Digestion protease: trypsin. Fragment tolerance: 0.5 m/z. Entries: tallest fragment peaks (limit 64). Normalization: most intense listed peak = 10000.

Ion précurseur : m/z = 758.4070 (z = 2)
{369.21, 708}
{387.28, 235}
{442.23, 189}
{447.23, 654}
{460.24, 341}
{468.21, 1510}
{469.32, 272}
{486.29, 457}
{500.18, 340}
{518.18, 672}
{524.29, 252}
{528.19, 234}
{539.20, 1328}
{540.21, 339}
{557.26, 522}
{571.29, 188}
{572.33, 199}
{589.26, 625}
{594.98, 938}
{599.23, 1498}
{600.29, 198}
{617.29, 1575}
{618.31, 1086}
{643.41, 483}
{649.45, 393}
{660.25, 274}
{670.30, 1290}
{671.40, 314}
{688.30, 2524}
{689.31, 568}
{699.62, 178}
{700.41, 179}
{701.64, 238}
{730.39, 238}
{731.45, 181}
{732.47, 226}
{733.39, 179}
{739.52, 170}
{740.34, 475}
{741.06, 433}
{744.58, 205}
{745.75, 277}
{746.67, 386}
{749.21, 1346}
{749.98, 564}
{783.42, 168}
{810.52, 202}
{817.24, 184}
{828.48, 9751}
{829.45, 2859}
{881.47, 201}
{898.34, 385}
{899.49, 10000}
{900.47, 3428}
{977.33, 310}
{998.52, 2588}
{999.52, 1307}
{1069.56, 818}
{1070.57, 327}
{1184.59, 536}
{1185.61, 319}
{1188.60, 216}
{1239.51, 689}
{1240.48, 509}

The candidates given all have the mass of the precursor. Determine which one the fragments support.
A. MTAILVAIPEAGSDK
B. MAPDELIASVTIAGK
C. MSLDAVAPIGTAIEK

C, MSLDAVAPIGTAIEK. Matching the b and y ions to the spectrum gives 1 for A, 1 for B and 16 for C.

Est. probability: 0.99
Fragment assignments: y(4) 460.24; y(6) 618.31; y(8) 828.48; y(9) 899.49; y(10) 998.52; y(11) 1069.56; y(12) 1184.59; y(13)(2+) 649.45; b(4) 447.23; b(5) 518.18; b(6) 617.29; b(7) 688.30; b(9) 898.34; y(4)-H2O 442.23; y(8)-H2O 810.52; y(9)-H2O 881.47; b(5)-H2O 500.18; b(6)-H2O 599.23; b(7)-H2O 670.30; a(6) 589.26; parent-H2O(2+) 749.21; b(7)-H2O iso1 671.40; b(7) iso1 689.31; y(8) iso1 829.45; y(9) iso1 900.47; y(10) iso1 999.52; y(11) iso1 1070.57; y(12) iso1 1185.61